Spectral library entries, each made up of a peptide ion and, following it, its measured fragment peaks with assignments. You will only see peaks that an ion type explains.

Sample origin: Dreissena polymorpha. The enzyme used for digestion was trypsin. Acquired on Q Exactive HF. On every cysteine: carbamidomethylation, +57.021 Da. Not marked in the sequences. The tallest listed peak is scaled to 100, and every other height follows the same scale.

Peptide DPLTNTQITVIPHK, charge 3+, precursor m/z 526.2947
110.072 8 imm H
129.102 7 y(1)-18
147.112 3 y(1)
173.128 10 int(TV-28)
183.149 7 int(PL-28)
185.092 20 a(2)
187.144 3 int(LT-28)
197.129 3 int(LT-18)
201.122 7 int(TV)
207.124 7 int(PH-28)
211.143 3 int(PL)
213.087 16 b(2)
215.137 2 int(LT)
216.097 8 int(TN)
230.112 7 int(TQ)
235.119 50 int(PH)
266.161 10 y(2)-18
284.172 22 y(2)
308.160 7 b(3)-18
326.174 12 b(3)
343.196 3 int(TQI)
363.213 19 y(3)-18
381.224 100 y(3)
409.208 3 b(4)-18
427.213 8 b(4)
494.305 17 y(4)
523.249 8 b(5)-18
541.262 5 b(5)
593.375 10 y(5)
624.298 10 b(6)-18
642.309 11 b(6)
694.422 27 y(6)
752.357 2 b(7)-18
753.345 3 b(7)-17
770.363 7 b(7)
807.504 10 y(7)
935.571 2 y(8)
Conf.: very high

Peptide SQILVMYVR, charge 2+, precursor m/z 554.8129
84.045 3 imm Q-17
86.097 36 imm L/I
104.053 9 imm M
136.076 14 imm Y
158.092 3 y(1)-17
175.119 18 y(1)
188.103 5 a(2)
198.087 4 b(2)-18
199.072 12 b(2)-17
199.181 6 int(IL-28)
213.159 4 int(LV)
216.098 100 b(2)
227.176 6 int(IL)
231.116 3 int(VM)
257.161 6 y(2)-17
274.187 4 y(2)
295.110 4 int(MY)
312.154 5 b(3)-17
326.243 3 int(ILV)
329.182 19 b(3)
344.200 6 int(LVM)
394.178 5 int(VMY)
420.223 5 y(3)-17
551.265 4 y(4)-17
568.293 19 y(4)
667.359 38 y(5)
780.444 51 y(6)
893.528 42 y(7)
Conf.: very high

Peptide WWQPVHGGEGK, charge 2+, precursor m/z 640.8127
101.071 15 imm Q
110.072 100 imm H
129.102 28 y(1)-18
130.086 4 y(1)-17
147.112 8 y(1)
159.091 47 imm W
167.092 2 int(HG-28)
186.124 3 y(2)-18
195.088 4 int(HG)
204.134 14 y(2)
237.135 3 int(VH)
345.171 29 a(2)
373.166 18 b(2)
381.150 8 int(HGGE)
390.198 4 y(4)
445.726 3 y(9)-18^2+
446.221 7 b(7)^2+
447.221 21 y(5)
501.228 2 b(3)
566.266 7 y(6)-18
577.272 10 int(PVHGGE)
584.280 30 y(6)
683.343 4 y(7)
780.400 52 y(8)
890.452 12 y(9)-18
Conf.: very high

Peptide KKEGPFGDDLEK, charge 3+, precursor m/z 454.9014
102.056 12 imm E
120.081 65 imm F
129.103 100 b(2)^2+
130.086 35 y(1)-17
147.113 42 y(1)
258.146 33 y(2)-18
276.157 20 y(2)
288.084 21 int(GDD)
389.243 8 y(3)
487.734 9 b(9)^2+
504.269 8 y(4)
619.292 6 y(5)
676.317 45 y(6)
Conf.: very high

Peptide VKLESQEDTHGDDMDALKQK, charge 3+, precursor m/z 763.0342
228.171 76 b(2)
257.160 63 y(2)-18
258.144 81 y(2)-17
275.171 59 y(2)
323.244 24 b(3)-18
341.255 35 b(3)
403.267 58 y(3)
587.388 43 y(5)
629.297 16 y(11)^2+
679.822 27 y(12)^2+
730.015 31 y(19)^3+
833.453 24 y(7)
850.865 16 b(15)^2+
886.375 20 b(16)^2+
909.403 45 y(16)^2+
929.460 24 b(8)
964.913 18 y(17)-18^2+
973.925 22 y(17)^2+
974.426 43 y(17)^2+ M+1
1021.460 22 y(18)-18^2+
1030.470 100 y(18)^2+
1120.534 72 y(10)
1144.043 21 precursor^2+
1257.585 23 y(11)
Conf.: very high